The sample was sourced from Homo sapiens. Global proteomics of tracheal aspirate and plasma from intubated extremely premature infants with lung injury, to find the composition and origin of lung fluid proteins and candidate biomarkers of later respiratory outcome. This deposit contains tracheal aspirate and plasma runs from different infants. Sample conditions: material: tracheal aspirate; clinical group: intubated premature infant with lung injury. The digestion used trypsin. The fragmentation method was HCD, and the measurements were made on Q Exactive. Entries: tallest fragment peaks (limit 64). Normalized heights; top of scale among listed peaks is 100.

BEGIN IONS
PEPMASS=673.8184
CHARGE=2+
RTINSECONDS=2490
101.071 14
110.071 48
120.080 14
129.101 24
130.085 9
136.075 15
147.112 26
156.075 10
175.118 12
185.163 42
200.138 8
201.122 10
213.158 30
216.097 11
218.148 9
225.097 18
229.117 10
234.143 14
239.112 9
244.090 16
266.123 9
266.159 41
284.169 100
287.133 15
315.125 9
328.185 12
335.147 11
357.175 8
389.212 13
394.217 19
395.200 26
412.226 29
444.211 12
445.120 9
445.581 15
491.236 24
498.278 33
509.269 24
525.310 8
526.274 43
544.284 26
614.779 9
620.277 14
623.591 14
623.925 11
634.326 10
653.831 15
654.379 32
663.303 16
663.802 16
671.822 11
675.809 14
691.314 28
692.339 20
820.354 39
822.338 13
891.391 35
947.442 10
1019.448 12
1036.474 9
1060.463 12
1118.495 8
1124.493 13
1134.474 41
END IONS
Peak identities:
101.071 imm Q
175.118 y_1
185.163 a_2
213.158 b_2
315.125 internal DQA
328.185 b_3
335.147 y_2
357.175 internal LDQ
491.236 y_4
509.269 b_5-H2O
620.277 y_5
691.314 y_6
820.354 y_7
891.391 y_8
1019.448 y_9
1134.474 y_10
Best match: VLDQAEAEGVC[+57.0215]R (near certain)
Mods: carbamidomethylation on C11
Theoretical neutral mass: 1345.6296 Da
Error: -5.5 ppm
Explained intensity: 29%
Cleavages seen: 9 of 11
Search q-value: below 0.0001
Observed mass: 1345.622 Da
Cleavage: one end was not made by the enzyme